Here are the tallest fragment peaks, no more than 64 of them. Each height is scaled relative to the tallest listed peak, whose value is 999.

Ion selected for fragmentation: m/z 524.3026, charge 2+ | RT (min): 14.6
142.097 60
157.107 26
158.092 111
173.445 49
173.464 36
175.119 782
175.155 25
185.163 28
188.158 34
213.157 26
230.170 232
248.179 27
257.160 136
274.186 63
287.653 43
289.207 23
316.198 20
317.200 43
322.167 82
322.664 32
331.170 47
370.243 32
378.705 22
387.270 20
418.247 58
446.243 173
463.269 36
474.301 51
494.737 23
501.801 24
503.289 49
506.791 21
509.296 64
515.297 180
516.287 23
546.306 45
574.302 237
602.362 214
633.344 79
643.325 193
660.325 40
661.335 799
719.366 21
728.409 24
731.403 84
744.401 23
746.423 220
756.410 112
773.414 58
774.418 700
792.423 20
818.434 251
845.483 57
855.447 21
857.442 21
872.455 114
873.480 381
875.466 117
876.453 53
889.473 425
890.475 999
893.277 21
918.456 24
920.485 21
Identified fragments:
mz,ion
175.119,y(1)
274.186,y(2)
387.270,y(3)
474.301,y(4)
602.362,y(5)
731.403,y(6)
317.200,b(1)
446.243,b(2)
574.302,b(3)
661.335,b(4)
774.418,b(5)
873.480,b(6)
157.107,y(1)-H2O
158.092,y(1)-NH3
257.160,y(2)-NH3
370.243,y(3)-NH3
643.325,b(4)-H2O
756.410,b(5)-H2O
289.207,a(1)
418.247,a(2)
546.306,a(3)
746.423,a(5)
515.297,p-H2O 2+
185.163,LV-CO internal
213.157,LV internal
230.170,whole tag
Assignment: [+229.1629]-SEQSLVR
Chance of being right: 99%
Mods: a TMT 6/10/11-plex tag on the N-terminus
Chemical formula: C41[13C]4H79N12[15N]O15
Monoisotopic mass: 1046.5923 Da
Share of listed intensity explained: 62%
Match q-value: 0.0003
Precursor neutral mass: 1046.591 Da

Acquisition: Source species: Arabidopsis thaliana. Sample conditions: material: seedling. Peptides were produced with trypsin as the protease. Precursors were fragmented using HCD; instrument: Q Exactive.